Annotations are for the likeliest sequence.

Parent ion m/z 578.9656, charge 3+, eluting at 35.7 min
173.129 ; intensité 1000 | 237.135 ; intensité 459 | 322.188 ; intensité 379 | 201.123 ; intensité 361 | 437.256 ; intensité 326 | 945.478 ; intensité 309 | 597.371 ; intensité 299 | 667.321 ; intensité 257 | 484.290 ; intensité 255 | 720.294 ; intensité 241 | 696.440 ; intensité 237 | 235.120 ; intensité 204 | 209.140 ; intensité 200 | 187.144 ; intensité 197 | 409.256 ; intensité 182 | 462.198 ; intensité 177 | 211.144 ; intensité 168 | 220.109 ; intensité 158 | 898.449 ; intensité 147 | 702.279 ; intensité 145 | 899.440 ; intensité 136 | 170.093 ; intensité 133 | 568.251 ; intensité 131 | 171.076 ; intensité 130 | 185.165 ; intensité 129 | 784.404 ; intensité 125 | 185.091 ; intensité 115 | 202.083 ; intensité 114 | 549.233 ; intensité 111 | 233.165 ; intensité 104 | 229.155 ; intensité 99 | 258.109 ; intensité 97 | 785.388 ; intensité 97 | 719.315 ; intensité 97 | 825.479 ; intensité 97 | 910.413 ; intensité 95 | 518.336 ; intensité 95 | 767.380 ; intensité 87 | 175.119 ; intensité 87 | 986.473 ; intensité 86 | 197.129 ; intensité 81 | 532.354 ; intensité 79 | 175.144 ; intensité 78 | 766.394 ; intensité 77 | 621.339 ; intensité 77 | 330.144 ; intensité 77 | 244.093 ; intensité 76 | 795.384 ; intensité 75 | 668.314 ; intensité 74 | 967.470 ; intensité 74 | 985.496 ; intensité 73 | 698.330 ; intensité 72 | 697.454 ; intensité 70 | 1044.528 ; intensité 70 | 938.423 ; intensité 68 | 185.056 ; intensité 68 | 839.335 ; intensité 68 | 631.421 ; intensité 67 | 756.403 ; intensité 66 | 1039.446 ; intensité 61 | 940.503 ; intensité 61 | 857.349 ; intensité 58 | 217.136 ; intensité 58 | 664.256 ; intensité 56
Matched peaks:
y1 +R: 175.119
y2 +F: 322.188
y4 +MD: 568.251
y5 +V: 667.321
y6 +Q: 795.384
y7 +N[+0.9840]: 910.413
y8 +E: 1039.446
b4: 484.290
b5 +I: 597.371
b6 +V: 696.440
b7 +E: 825.479
b8 +N[+0.9840]: 940.503
Top candidate: IRVDIVEN[+0.9840]QVMDFR
Estimated confidence: 99%
Modifications: deamidation on N8
Monoisotopic mass: 1733.8771 Da
Share of listed intensity explained: 21%
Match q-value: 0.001

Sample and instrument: Organism of origin: Mustela nigripes. Experimental condition: material: semen (pooled by diet group); method: C18 nanoLC 60 min, Orbitrap Exploris 480, data-dependent acquisition. The proteins had been digested by trypsin.